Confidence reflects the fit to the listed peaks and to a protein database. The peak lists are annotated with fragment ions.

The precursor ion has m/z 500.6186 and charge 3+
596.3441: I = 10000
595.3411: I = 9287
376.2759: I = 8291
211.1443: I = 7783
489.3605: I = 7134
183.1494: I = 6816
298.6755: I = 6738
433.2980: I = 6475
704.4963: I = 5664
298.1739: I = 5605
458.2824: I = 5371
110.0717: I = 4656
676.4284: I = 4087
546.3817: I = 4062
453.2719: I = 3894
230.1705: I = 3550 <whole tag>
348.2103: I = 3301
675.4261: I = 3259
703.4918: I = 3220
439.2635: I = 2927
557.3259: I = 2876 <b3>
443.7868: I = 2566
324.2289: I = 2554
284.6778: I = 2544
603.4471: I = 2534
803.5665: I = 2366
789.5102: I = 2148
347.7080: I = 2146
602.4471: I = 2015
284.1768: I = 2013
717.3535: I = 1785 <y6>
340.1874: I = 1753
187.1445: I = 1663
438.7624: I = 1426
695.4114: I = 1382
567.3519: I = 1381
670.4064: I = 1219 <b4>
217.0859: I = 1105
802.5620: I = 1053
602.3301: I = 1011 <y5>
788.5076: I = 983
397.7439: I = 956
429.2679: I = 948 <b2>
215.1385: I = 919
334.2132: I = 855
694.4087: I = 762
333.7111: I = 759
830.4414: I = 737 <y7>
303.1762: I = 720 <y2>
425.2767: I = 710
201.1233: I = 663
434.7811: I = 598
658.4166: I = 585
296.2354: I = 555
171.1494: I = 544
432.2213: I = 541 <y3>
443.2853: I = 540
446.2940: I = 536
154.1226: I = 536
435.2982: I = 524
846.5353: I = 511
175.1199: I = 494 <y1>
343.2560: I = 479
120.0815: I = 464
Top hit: (tmt)-AQQLLDAVEQR [0.90]
Modified residues: a TMT 6/10/11-plex tag on the N-terminus
Elemental formula: C61[13C]4H111N18[15N]O21
Precursor mass error: +2.2 ppm
Protein: Similar to human chromosome 1 open reading frame 122 (C5h1orf122, A0ABK0LUK5)
Protein's organism: Rattus norvegicus
Observed mass: 1498.834 Da
Residues the ladder does not order: A1-Q2, A7-V8
Likely interfering peptide: (tmt)-LDHVVTIIK(tmt), charge 3, m/z 499.33; its peaks: 376.28 y1, 458.28 b2, 489.36 y2, 595.34 b3, 602.45 y3, 694.41 b4, 703.49 y4, 802.56 y5

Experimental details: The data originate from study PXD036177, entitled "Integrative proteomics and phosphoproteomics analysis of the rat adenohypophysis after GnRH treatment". The sample originates from Rattus norvegicus. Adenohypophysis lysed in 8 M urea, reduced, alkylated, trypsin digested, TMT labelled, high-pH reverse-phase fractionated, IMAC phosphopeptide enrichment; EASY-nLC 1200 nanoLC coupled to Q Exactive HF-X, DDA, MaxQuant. Experimental condition: material: adenohypophysis; multiplexed conditions: negative control and GnRH (gonadorelin) treated. The digesting enzyme was trypsin. Fragmentation mode: HCD.